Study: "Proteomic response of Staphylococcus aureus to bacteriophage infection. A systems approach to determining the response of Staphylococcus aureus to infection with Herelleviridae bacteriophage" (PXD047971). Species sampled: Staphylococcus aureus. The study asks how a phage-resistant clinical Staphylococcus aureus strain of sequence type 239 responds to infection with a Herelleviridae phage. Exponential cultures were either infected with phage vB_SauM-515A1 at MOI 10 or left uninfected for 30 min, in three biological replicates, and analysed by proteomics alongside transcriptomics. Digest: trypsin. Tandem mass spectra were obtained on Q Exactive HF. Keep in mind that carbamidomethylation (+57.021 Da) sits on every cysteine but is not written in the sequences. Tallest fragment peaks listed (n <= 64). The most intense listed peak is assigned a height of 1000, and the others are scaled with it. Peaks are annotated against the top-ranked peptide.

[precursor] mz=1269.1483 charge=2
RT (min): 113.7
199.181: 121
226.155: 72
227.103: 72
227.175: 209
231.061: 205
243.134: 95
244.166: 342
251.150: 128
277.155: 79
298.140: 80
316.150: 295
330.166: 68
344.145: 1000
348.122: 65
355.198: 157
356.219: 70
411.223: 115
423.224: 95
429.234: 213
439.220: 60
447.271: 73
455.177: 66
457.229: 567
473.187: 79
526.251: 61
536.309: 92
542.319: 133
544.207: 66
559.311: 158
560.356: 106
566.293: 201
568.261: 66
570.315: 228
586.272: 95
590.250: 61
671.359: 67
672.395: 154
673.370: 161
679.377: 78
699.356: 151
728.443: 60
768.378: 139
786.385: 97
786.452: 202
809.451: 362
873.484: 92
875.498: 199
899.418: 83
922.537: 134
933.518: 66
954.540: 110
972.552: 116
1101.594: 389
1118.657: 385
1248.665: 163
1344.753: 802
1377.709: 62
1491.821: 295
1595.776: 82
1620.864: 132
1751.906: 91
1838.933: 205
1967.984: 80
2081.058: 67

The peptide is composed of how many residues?
22 residues long.

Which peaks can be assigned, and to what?
244.166	y2 +PK
559.311	y5 +SVE
672.395	y6 +L
809.451	y7 +H
922.537	y8 +I
1118.657	y10 +PV
1344.753	y12 +PE
1491.821	y13 +F
1620.864	y14 +E
1751.906	y15 +M
1838.933	y16 +S
1967.984	y17 +E
2081.058	y18 +L
231.061	b2 +N[+0.9840]D
344.145	b3 +I
457.229	b4 +I
570.315	b5 +L
699.356	b6 +E
786.385	b7 +S
226.155	y2-H2O
355.198	y3-H2O
439.220	b4-H2O
768.378	b7-H2O
899.418	b8-H2O
316.150	a3
429.234	a4
542.319	a5
671.359	a6
199.181	int. II-CO
227.103	int. PE
227.175	int. II
243.134	int. LE
251.150	int. IH
330.166	int. LES
348.122	int. ESM
356.219	int. ILE
423.224	int. PEPV
447.271	int. PVIH
536.309	int. PEPVI
560.356	int. PVIHL
673.370	int. PEPVIH

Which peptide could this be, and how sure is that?
* N[+0.9840]DIILESMEFPEPVIHLSVEPK (firm, 98%)

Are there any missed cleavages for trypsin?
The peptide contains none.

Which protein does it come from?
Elongation factor G (fusA, P68790), residues 394 to 415 (shared; other genes: 1).